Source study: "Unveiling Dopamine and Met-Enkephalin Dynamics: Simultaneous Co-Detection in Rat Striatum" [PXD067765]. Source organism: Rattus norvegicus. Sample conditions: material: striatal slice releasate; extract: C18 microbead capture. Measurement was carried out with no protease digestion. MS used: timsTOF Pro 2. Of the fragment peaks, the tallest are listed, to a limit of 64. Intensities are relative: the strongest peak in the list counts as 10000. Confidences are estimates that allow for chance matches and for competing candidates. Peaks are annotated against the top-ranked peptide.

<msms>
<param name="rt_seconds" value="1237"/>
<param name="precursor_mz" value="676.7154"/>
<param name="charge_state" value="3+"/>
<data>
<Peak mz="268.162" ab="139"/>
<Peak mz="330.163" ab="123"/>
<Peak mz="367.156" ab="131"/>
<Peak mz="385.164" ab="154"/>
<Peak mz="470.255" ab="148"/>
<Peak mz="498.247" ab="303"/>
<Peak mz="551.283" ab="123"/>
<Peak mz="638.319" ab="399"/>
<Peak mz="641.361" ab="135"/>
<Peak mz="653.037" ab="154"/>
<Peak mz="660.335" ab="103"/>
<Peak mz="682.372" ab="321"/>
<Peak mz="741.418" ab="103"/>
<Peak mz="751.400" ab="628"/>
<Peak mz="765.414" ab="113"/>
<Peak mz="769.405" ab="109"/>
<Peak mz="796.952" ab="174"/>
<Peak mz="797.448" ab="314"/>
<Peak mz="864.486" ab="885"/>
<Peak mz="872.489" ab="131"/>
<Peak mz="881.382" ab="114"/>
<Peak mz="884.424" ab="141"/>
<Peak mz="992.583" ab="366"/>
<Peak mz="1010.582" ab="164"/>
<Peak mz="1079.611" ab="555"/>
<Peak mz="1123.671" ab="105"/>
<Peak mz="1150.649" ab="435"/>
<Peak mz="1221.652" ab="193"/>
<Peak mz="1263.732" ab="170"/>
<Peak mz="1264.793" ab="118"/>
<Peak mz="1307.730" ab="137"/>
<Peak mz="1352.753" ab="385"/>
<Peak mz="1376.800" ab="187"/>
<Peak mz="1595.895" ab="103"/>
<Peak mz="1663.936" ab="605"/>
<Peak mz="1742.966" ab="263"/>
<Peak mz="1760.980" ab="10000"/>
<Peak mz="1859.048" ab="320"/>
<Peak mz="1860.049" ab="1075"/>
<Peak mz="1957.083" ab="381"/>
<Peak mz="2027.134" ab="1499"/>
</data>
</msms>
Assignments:
y16	1760.980
y17	1860.049
y7	864.486
y6	751.400
y15	1663.936
y9	1079.611
y10	1150.649
y5	638.319
y18	1957.083
y8	992.583
y14++ isotope	797.448
int(PASEL)	498.247
y16-H2O	1742.966
y12	1376.800
y14++	796.952
y11	1263.732
int(PASE)	385.164
y18+++	653.037
b3	268.162
y16-NH3++	872.489
y4	551.283
int(SEL)	330.163
b8	765.414
Proposed peptide: APVPASELLASKILSRTQF (very high)
Mods: none
Molecular formula: C92H154N24O27
Theoretical neutral mass: 2027.1415 Da
Mass error: -8.5 ppm
Cleavages seen: 14 of 18
Observed mass: 2027.124 Da